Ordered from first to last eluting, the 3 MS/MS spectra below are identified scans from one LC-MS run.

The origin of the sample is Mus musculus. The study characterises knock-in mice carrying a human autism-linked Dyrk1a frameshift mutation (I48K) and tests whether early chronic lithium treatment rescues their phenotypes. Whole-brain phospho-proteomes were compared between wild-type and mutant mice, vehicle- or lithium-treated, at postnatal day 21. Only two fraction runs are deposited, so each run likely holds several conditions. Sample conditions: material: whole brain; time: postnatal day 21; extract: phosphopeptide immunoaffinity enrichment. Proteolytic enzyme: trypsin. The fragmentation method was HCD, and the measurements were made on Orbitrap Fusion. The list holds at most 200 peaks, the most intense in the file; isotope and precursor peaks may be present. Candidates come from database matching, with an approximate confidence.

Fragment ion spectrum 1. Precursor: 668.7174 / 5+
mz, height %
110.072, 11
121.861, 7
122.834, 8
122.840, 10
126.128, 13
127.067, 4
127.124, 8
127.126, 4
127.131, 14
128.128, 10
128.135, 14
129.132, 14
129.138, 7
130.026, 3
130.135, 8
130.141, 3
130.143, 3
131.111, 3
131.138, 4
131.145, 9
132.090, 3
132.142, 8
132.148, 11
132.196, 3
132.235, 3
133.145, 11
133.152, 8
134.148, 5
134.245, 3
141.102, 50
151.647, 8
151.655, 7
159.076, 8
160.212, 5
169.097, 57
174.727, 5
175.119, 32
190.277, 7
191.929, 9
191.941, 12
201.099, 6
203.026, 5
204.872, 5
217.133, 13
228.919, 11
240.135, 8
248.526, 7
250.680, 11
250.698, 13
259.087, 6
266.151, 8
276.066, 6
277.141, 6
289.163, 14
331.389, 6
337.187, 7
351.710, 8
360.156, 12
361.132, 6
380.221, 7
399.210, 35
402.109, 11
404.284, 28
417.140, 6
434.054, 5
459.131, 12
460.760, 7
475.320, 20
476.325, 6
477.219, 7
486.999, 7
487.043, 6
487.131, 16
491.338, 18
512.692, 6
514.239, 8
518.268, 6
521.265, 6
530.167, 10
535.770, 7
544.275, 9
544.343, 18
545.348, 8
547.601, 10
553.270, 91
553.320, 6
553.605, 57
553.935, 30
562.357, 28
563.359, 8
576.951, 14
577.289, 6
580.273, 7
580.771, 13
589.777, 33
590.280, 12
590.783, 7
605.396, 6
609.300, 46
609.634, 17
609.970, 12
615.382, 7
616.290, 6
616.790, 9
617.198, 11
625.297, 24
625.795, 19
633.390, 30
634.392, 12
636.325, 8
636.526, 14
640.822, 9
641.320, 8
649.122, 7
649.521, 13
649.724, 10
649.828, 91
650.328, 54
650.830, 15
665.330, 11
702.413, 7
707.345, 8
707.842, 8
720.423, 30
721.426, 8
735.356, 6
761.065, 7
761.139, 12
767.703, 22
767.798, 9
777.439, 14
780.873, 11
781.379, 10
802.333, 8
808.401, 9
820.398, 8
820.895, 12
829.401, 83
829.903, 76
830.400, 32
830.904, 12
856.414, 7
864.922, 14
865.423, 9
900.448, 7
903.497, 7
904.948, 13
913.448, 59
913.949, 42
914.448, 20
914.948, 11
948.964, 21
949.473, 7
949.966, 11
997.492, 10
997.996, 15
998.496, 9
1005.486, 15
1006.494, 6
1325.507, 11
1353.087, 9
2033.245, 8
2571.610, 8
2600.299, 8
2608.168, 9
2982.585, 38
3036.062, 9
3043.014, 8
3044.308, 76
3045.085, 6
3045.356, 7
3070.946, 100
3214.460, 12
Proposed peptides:
  (tmtpro)-VASASGGS(ph)C(cam)DAPAPAPFNHRPGSHLDSHR (confidence 85%)
Share of listed intensity explained: 28%
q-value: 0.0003
Assignments: 110.072 -> immonium H, 126.128 -> reporter ion, 127.124 -> reporter ion, 127.126 -> reporter ion, 127.131 -> reporter ion, 128.128 -> reporter ion, 128.135 -> reporter ion, 129.132 -> reporter ion, 129.138 -> reporter ion, 130.135 -> reporter ion, 130.141 -> reporter ion, 130.143 -> reporter ion, 131.138 -> reporter ion, 131.145 -> reporter ion, 132.142 -> reporter ion, 132.148 -> reporter ion, 133.145 -> reporter ion, 133.152 -> reporter ion, 134.148 -> reporter ion, 175.119 -> y1, 240.135 -> internal-APA, 266.151 -> internal-PAP, 337.187 -> internal-APAP, 399.210 -> y3, 404.284 -> b1, 475.320 -> b2, 476.325 -> b2+i, 514.239 -> y4, 544.343 -> b3-H2O, 545.348 -> b3-H2O+i, 562.357 -> b3, 563.359 -> b3+i, 605.396 -> a4, 615.382 -> b4-H2O, 633.390 -> b4, 634.392 -> b4+i, 640.822 -> y11-H2O²⁺, 641.320 -> y11-H2O²⁺+i, 649.122 -> prec-H3PO4⁵⁺, 649.828 -> y11²⁺, 650.328 -> y11²⁺+i, 650.830 -> y11²⁺+2i, 702.413 -> b5-H2O, 720.423 -> b5, 721.426 -> b5+i, 777.439 -> b6, 820.398 -> y14-NH3²⁺, 820.895 -> y14-NH3²⁺+i, 1005.486 -> y9, 1006.494 -> y9+i

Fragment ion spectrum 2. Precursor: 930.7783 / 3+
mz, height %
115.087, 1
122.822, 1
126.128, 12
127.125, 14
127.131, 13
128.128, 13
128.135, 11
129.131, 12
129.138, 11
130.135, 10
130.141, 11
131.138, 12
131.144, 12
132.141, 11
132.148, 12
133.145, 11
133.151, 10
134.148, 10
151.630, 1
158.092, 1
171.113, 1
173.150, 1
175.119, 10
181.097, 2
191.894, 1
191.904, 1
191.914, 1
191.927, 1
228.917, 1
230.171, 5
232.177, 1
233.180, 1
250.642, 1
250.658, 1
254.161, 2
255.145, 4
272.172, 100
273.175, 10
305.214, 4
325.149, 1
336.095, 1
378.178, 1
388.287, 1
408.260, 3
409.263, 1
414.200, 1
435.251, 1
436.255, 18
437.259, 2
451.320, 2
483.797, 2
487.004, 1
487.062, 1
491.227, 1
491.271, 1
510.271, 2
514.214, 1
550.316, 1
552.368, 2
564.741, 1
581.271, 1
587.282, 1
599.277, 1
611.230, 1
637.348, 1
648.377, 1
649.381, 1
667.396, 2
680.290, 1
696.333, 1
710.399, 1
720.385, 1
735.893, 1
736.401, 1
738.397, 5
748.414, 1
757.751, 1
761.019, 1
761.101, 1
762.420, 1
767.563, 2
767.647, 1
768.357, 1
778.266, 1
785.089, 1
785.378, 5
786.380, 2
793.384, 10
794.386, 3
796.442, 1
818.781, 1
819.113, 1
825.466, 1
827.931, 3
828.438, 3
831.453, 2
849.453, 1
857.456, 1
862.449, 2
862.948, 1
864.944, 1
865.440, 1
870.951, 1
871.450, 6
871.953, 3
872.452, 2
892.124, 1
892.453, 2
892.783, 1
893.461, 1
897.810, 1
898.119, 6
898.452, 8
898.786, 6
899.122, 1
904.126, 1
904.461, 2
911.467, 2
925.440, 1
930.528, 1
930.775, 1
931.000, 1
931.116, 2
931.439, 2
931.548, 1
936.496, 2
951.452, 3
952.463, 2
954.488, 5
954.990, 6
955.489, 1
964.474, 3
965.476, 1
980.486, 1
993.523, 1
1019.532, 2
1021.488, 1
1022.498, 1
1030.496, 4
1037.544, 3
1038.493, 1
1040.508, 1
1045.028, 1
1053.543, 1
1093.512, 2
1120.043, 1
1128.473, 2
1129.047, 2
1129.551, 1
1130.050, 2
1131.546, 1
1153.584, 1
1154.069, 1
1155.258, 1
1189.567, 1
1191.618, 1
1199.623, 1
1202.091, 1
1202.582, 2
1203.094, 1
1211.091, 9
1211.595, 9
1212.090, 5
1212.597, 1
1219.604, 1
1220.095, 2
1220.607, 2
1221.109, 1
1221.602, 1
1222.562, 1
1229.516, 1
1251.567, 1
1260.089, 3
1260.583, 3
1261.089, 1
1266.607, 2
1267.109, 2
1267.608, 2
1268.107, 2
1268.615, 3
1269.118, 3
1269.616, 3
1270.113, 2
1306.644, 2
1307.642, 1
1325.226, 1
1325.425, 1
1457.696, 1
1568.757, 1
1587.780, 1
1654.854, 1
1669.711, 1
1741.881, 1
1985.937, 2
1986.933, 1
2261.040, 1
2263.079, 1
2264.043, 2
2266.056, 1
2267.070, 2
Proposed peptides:
  (tmtpro)-MPTQSDEEK(tmtpro)SPS(ph)PTAEDPR (confidence 95%)
  (tmtpro)-MPTQSDEEK(tmtpro)S(ph)PSPTAEDPR (confidence 5%)
Share of listed intensity explained: 74%
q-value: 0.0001
Protein match: Metastasis-associated protein MTA3 (Mta3, Q924K8)
Residues: 416-434
Assignments, taking the likeliest candidate: 126.128 -> reporter ion, 127.125 -> reporter ion, 127.131 -> reporter ion, 128.128 -> reporter ion, 128.135 -> reporter ion, 129.131 -> reporter ion, 129.138 -> reporter ion, 130.135 -> reporter ion, 130.141 -> reporter ion, 131.138 -> reporter ion, 131.144 -> reporter ion, 132.141 -> reporter ion, 132.148 -> reporter ion, 133.145 -> reporter ion, 133.151 -> reporter ion, 134.148 -> reporter ion, 158.092 -> y1-NH3, 175.119 -> y1, 254.161 -> y2-H2O, 255.145 -> y2-NH3, 272.172 -> y2, 273.175 -> y2+i, 305.214 -> tag ion, 408.260 -> a1, 409.263 -> a1+i, 414.200 -> internal-PTQS, 436.255 -> b1, 437.259 -> b1+i, 514.214 -> internal-PTAED, 587.282 -> y5, 649.381 -> internal-EK(tmtpro)S, 735.893 -> y11-H3PO4²⁺, 736.401 -> y11-H3PO4²⁺+i, 762.420 -> b4, 768.357 -> y7-NH3, 785.378 -> y7, 786.380 -> y7+i, 827.931 -> b9²⁺, 828.438 -> b9²⁺+i, 849.453 -> b5, 862.449 -> b10-H2O²⁺, 862.948 -> b10-H2O²⁺+i, 864.944 -> y13-H3PO4²⁺, 865.440 -> y13-H3PO4²⁺+i, 871.450 -> b10²⁺, 871.953 -> b10²⁺+i, 872.452 -> b10²⁺+2i, 898.119 -> prec-H3PO4³⁺, 898.452 -> prec-H3PO4³⁺+i, 898.786 -> prec-H3PO4³⁺+2i, 899.122 -> prec-H3PO4³⁺+3i, 911.467 -> b11-NH3²⁺, 930.775 -> prec³⁺, 931.116 -> prec³⁺+i, 951.452 -> y9-H3PO4, 952.463 -> y9-H3PO4+i, 954.488 -> b12-H3PO4²⁺, 954.990 -> b12-H3PO4²⁺+i, 955.489 -> b12-H3PO4²⁺+2i, 964.474 -> b6, 965.476 -> b6+i, 1038.493 -> y10-H3PO4, 1053.543 -> b14-H3PO4²⁺, 1093.512 -> b7, 1129.047 -> b15-H2O²⁺, 1129.551 -> b15-H2O²⁺+i, 1130.050 -> b15-H2O²⁺+2i, 1153.584 -> b16-H3PO4²⁺, 1202.582 -> b16²⁺, 1203.094 -> b16²⁺+i, 1211.091 -> b17-H3PO4²⁺, 1211.595 -> b17-H3PO4²⁺+i, 1212.090 -> b17-H3PO4²⁺+2i, 1212.597 -> b17-H3PO4²⁺+3i, 1222.562 -> b8, 1251.567 -> b17-NH3²⁺, 1260.089 -> b17²⁺, 1260.583 -> b17²⁺+i, 1261.089 -> b17²⁺+2i, 1568.757 -> y11, 1654.854 -> b9, 1741.881 -> b10

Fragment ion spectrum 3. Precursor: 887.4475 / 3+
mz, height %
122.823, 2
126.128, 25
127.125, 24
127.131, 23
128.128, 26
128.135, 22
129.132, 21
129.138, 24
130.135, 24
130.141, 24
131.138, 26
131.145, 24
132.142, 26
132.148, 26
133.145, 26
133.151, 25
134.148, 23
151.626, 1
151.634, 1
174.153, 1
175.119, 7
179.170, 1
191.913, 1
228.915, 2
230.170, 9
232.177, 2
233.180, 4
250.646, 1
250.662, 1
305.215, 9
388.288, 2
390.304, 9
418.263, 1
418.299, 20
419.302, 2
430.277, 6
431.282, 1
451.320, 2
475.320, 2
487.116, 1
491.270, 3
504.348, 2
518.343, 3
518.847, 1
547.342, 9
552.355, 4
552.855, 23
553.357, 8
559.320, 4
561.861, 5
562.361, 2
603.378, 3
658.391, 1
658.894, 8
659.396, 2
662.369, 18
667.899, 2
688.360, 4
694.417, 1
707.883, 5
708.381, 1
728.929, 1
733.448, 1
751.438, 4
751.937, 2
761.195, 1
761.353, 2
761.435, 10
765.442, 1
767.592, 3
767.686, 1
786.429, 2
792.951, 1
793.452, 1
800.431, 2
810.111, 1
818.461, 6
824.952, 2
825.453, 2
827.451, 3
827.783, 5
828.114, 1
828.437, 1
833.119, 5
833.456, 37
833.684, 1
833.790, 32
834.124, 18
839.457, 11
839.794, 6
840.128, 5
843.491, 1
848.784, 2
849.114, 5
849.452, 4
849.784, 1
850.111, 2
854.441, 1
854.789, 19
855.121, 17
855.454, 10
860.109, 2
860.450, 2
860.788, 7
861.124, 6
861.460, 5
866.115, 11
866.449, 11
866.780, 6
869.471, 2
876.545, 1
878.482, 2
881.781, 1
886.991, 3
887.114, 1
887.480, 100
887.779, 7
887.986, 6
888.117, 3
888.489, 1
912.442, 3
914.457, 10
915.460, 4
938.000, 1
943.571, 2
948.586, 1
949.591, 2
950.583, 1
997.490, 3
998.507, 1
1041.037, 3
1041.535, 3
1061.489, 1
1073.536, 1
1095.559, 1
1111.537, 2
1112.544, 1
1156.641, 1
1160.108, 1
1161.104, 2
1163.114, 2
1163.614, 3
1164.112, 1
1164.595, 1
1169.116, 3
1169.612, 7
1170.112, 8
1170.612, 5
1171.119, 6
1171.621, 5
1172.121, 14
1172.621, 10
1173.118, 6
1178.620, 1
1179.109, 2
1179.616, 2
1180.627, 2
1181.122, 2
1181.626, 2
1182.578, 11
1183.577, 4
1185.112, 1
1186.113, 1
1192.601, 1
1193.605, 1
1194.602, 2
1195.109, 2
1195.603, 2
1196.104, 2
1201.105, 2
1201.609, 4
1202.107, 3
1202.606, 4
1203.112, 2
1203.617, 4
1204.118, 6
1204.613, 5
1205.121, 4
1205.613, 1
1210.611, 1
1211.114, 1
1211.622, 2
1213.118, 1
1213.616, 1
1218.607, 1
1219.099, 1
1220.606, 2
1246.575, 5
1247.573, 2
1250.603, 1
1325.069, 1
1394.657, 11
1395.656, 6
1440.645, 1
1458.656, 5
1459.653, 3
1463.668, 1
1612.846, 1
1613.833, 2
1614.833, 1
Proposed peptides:
  (tmtpro)-LGQK(tmtpro)S(ph)PDANM(ox)PEEEGVVR (confidence 99%)
Share of listed intensity explained: 53%
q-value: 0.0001
Protein match: CapZ-interacting protein (Rcsd1, Q3UZA1)
Residues: 329-346
Assignments: 126.128 -> reporter ion, 127.125 -> reporter ion, 127.131 -> reporter ion, 128.128 -> reporter ion, 128.135 -> reporter ion, 129.132 -> reporter ion, 129.138 -> reporter ion, 130.135 -> reporter ion, 130.141 -> reporter ion, 131.138 -> reporter ion, 131.145 -> reporter ion, 132.142 -> reporter ion, 132.148 -> reporter ion, 133.145 -> reporter ion, 133.151 -> reporter ion, 134.148 -> reporter ion, 175.119 -> y1, 305.215 -> tag ion, 390.304 -> a1, 418.299 -> b1, 419.302 -> b1+i, 430.277 -> y4, 431.282 -> y4+i, 475.320 -> b2, 518.343 -> b4²⁺, 518.847 -> b4²⁺+i, 552.855 -> b5-H3PO4²⁺, 553.357 -> b5-H3PO4²⁺+i, 559.320 -> y5, 603.378 -> b3, 658.894 -> b7-H3PO4²⁺, 659.396 -> b7-H3PO4²⁺+i, 688.360 -> y6, 694.417 -> b8-H3PO4²⁺, 707.883 -> b7²⁺, 708.381 -> b7²⁺+i, 751.438 -> b9-H3PO4²⁺, 751.937 -> b9-H3PO4²⁺+i, 824.952 -> b10-H3PO4²⁺, 825.453 -> b10-H3PO4²⁺+i, 854.789 -> prec-H3PO4³⁺, 855.121 -> prec-H3PO4³⁺+i, 855.454 -> prec-H3PO4³⁺+2i, 866.115 -> prec-CH4SO³⁺, 866.449 -> prec-CH4SO³⁺+i, 866.780 -> prec-CH4SO³⁺+2i, 914.457 -> y8, 915.460 -> y8+i, 938.000 -> b12-H3PO4²⁺, 997.490 -> y9-CH4SO, 1061.489 -> y9, 1095.559 -> b15-H3PO4²⁺, 1111.537 -> y10-CH4SO, 1112.544 -> y10-CH4SO+i, 1182.578 -> y11-CH4SO, 1183.577 -> y11-CH4SO+i, 1246.575 -> y11, 1247.573 -> y11+i, 1394.657 -> y13-CH4SO, 1395.656 -> y13-CH4SO+i, 1440.645 -> y13-H2O, 1458.656 -> y13, 1459.653 -> y13+i